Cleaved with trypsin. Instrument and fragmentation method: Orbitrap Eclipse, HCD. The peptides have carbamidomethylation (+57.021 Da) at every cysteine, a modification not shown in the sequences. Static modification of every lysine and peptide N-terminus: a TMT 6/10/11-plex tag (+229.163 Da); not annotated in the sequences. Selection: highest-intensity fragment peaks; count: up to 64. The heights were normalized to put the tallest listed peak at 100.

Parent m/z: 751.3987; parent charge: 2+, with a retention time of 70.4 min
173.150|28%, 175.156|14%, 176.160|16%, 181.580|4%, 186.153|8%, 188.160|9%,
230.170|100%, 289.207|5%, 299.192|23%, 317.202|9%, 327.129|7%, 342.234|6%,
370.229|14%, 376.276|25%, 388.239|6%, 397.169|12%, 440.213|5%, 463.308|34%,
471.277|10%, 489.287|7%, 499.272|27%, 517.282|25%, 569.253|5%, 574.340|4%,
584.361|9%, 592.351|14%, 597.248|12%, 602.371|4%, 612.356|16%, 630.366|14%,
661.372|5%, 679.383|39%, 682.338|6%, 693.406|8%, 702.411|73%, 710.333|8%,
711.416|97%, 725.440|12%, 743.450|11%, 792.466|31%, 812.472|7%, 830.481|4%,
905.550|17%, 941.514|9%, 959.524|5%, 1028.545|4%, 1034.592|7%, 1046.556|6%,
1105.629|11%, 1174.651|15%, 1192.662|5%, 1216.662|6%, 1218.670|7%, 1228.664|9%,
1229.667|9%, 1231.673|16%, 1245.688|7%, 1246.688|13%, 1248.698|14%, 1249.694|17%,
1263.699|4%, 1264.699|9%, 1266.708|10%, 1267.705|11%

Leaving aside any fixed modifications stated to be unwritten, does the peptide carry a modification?
Yes - phosphorylation on S1.

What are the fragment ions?
376.276  y1
463.308  y2
592.351  y3
679.383  y4
792.466  y5
905.550  y6
1034.592  y7
1105.629  y8
397.169  b1
597.248  b3
710.333  b4
574.340  y3-H2O
661.372  y4-H2O
370.229  b2-H3PO4
499.272  b3-H3PO4
612.356  b4-H3PO4
725.440  b5-H3PO4
812.472  b6-H3PO4
941.514  b7-H3PO4
1028.545  b8-H3PO4
440.213  a2
569.253  a3
682.338  a4
702.411  prec-H3PO4²⁺
230.170  tag ion

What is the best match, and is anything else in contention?
S[+79.9663]AEILSESK
Confidence in the match: very high

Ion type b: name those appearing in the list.
b1, b3 and b4.